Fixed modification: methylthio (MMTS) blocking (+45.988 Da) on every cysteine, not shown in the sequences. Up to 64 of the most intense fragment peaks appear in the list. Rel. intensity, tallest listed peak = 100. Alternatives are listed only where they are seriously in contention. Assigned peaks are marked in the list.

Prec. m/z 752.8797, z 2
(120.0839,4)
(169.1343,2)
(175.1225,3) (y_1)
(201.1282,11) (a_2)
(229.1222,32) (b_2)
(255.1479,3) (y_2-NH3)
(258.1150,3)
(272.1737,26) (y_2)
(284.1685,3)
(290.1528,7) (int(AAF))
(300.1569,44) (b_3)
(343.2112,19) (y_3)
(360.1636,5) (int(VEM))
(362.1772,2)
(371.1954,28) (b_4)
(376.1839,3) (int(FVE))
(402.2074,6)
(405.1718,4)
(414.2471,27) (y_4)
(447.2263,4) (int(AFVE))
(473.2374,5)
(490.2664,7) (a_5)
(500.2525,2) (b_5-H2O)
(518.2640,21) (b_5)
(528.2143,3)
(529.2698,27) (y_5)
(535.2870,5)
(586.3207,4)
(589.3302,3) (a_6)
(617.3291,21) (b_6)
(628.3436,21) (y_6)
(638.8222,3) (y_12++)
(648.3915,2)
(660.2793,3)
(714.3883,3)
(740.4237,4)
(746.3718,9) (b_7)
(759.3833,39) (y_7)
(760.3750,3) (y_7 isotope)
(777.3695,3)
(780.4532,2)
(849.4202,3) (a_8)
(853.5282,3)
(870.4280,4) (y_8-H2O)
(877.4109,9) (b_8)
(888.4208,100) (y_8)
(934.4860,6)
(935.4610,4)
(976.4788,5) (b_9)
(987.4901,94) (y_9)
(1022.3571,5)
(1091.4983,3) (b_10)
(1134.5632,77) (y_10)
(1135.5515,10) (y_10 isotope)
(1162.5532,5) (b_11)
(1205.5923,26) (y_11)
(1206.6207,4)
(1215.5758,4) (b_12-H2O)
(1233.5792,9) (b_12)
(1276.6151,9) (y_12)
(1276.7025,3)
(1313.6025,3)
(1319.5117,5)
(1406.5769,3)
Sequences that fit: {"DLAAFVEMVDAAPR": "very strong"}
Molecular formula: C66H105N17O21S; Calculated mass: 1503.7392 Da; Precursor error: +3.8 ppm; Matched intensity: 89%; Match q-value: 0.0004; Protein's organism: Trypanosoma brucei

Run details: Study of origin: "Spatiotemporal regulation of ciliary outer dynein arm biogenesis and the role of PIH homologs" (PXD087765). The sample was prepared from Trypanosoma brucei. Sample conditions: genotype: PIH1D1 RNAi knockdown. The protease here was trypsin. Instrument for these spectra: TripleTOF 5600.